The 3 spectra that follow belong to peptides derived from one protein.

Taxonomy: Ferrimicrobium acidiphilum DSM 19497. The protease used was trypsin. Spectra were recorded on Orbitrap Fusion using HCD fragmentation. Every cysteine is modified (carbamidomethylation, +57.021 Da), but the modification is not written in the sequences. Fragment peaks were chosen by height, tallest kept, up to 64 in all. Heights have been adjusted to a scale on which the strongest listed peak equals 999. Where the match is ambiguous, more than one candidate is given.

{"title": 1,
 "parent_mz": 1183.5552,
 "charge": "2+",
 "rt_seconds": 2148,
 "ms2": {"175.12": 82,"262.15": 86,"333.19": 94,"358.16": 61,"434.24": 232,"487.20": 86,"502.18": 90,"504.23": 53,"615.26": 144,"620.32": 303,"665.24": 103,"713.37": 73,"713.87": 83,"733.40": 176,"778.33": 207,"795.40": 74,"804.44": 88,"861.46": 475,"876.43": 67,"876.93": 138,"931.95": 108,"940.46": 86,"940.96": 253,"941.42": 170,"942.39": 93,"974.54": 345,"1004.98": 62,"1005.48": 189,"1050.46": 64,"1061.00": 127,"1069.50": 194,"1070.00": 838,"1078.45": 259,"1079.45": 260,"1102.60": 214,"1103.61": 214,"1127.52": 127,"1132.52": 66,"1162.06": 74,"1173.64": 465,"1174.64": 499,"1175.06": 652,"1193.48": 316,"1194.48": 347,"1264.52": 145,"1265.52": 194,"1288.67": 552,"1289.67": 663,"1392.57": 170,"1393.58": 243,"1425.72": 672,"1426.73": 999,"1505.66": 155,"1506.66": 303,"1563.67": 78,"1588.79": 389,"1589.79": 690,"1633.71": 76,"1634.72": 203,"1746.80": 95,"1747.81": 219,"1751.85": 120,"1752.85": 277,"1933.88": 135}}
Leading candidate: IDEEQYYHDAQLGALWTASR
Assignment confidence: 99%
What each peak is: 1426.73 is y13 M+1; 1589.79 is y14 M+1; 1425.72 is y13; 1289.67 is y12 M+1; 1288.67 is y12; 1174.64 is y11 M+1; 861.46 is y8; 1173.64 is y11; 1588.79 is y14; 1194.48 is b9 M+1; 974.54 is y9; 1193.48 is b9; 620.32 is y5; 1079.45 is b8 M+1; 1078.45 is b8; 1393.58 is b11 M+1; 434.24 is y4; 1103.61 is y10 M+1; 1102.60 is y10; 778.33 is b6; 1069.50 is y18 2+; 1265.52 is b10 M+1; 733.40 is y6; 1392.57 is b11; 1505.66 is b12; 1264.52 is b10; 615.26 is b5; 876.93 is y15 2+ M+1; 1061.00 is y18-NH3 2+; 1751.85 is y15; 931.95 is y16-NH3 2+; 1746.80 is b15; 333.19 is y3; 502.18 is internal DEEQ; 804.44 is y7; 940.46 is y16 2+; 487.20 is b4; 262.15 is y2; 713.87 is y13 2+ M+1; 175.12 is y1; 1633.71 is b14; 713.37 is y13 2+; 876.43 is y15 2+; 1050.46 is a8; 1004.98 is y17 2+; 358.16 is b3

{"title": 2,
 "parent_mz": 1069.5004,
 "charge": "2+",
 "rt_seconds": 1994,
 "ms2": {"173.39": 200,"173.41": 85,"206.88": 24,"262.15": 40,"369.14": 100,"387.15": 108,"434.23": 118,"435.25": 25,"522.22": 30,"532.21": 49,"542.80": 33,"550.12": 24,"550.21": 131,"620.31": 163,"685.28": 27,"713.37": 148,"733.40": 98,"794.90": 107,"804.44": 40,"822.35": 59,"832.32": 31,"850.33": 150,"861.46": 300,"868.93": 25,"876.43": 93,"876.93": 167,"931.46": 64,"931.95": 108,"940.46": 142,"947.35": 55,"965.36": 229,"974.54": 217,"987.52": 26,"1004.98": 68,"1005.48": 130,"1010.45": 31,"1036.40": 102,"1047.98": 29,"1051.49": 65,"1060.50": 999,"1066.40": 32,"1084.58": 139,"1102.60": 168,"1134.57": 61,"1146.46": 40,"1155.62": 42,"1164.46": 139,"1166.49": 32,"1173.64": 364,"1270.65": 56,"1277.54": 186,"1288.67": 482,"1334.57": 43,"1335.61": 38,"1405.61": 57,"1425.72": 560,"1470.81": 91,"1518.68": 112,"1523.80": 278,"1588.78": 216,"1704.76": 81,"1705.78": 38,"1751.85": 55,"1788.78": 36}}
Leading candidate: EEQYYHDAQLGALWTASR
Assignment confidence: 99%
What each peak is: 1060.50 is precursor-H2O 2+; 1425.72 is y13; 1288.67 is y12; 1173.64 is y11; 861.46 is y8; 965.36 is b7; 974.54 is y9; 1588.78 is y14; 1277.54 is b10; 1102.60 is y10; 876.93 is y15 2+ M+1; 620.31 is y5; 850.33 is b6; 713.37 is y13 2+; 940.46 is y16 2+; 1164.46 is b9; 1084.58 is y10-H2O; 550.21 is b4; 1005.48 is y17 2+ M+1; 434.23 is y4; 1518.68 is b13; 387.15 is b3; 931.95 is y16-NH3 2+; 794.90 is y14 2+; 1036.40 is b8; 369.14 is b3-H2O; 733.40 is y6; 876.43 is y15 2+; 1704.76 is b14; 1004.98 is y17 2+; 931.46 is y16-H2O 2+; 822.35 is a6; 1405.61 is b12; 1270.65 is y12-H2O; 947.35 is b7-H2O; 1751.85 is y15; 532.21 is b4-H2O; 1334.57 is b11; 1155.62 is y11-H2O; 804.44 is y7; 262.15 is y2; 1146.46 is b9-H2O; 1788.78 is b15-NH3; 542.80 is y10-H2O 2+; 832.32 is b6-H2O; 522.22 is a4

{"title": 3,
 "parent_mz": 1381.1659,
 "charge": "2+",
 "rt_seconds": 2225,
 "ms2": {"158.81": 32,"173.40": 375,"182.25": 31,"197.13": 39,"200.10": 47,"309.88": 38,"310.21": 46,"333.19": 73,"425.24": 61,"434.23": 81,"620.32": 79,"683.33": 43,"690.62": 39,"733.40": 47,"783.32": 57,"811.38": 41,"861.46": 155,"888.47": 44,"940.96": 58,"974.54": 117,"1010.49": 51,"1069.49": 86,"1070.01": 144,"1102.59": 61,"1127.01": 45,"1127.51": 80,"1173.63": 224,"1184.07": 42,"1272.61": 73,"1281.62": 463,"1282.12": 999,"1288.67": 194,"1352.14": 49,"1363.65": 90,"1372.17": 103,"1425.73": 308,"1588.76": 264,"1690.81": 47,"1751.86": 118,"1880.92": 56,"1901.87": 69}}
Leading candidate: AQPVIDEEQYYHDAQLGALWTASR
Assignment confidence: 99%
What each peak is: 1282.12 is y22 2+ M+1; 1281.62 is y22 2+; 1425.73 is y13; 1588.76 is y14; 1173.63 is y11; 1288.67 is y12; 861.46 is y8; 1751.86 is y15; 974.54 is y9; 1372.17 is precursor-H2O 2+; 1069.49 is y18 2+; 434.23 is y4; 1127.51 is y19 2+ M+1; 620.32 is y5; 333.19 is y3; 1272.61 is y22-H2O 2+; 425.24 is internal PVID; 1102.59 is y10; 1010.49 is b9; 200.10 is b2; 733.40 is y6; 310.21 is internal PVI; 1127.01 is y19 2+; 197.13 is internal PV

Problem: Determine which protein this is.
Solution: Cytochrome aa3 subunit 3 (FEAC_24980, A0A0D8FRA8).

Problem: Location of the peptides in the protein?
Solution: AQPVIDEEQYYHDAQLGALWTASR (10-33), IDEEQYYHDAQLGALWTASR (14-33), EEQYYHDAQLGALWTASR (16-33).

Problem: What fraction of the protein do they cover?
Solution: covered=24; length=219 residues; coverage=11%